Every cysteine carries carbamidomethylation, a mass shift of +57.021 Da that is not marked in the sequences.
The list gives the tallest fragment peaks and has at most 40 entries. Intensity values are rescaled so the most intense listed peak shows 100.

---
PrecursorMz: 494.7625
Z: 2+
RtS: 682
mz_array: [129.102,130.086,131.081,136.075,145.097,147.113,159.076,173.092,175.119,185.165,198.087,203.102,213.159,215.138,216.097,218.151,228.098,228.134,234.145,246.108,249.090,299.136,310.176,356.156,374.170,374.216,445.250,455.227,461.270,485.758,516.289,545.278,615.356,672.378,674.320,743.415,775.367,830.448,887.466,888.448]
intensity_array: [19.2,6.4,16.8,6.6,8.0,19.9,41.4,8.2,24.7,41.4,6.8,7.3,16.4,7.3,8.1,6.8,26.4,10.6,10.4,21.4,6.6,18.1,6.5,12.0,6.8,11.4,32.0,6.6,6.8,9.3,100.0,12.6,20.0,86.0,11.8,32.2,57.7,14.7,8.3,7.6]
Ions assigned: y1+ = 175.119 | y3+ = 374.216 | y4+ = 445.250 | y5+ = 516.289 | y6+ = 615.356 | y7+ = 672.378 | y8+ = 743.415 | y9+ = 830.448 | y10+ = 887.466 | b2+ = 159.076 | b3+ = 246.108 | b5+ = 374.170 | b3-H2O+ = 228.098 | b4-H2O+ = 299.136 | b5-H2O+ = 356.156 | b6-H2O+ = 455.227 | a2+ = 131.081 | parent-H2O++ = 485.758 | internal-GSA-H2O = 198.087 | internal-GSA = 216.097 | internal-AGV = 228.134
What it could be:
  TGSAGVAAAQR, probability 99%
PTMs: none
Share of listed intensity explained: 66%
Cleavages seen: 9 of 10
Protein match: COP1-interacting protein 7 (AXG93_3544s1010, A0A176VPS5)
Position in protein: 1324-1334
Organism: Marchantia polymorpha
Precursor neutral mass: 987.510 Da

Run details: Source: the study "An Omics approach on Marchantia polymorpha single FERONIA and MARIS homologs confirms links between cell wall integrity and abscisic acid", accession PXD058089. The biological source of the sample is Marchantia polymorpha. Experimental condition: run type: fraction series; material: thallus with rhizoids; pooled conditions: Tak-1, Tak-2, Mpfer-1, Mpmri-1; extract: strong cation exchange fractionation; fraction: SCX fraction 5. Cleavage enzyme: trypsin. Instrument used: Q Exactive Plus. Fragmentation used: HCD.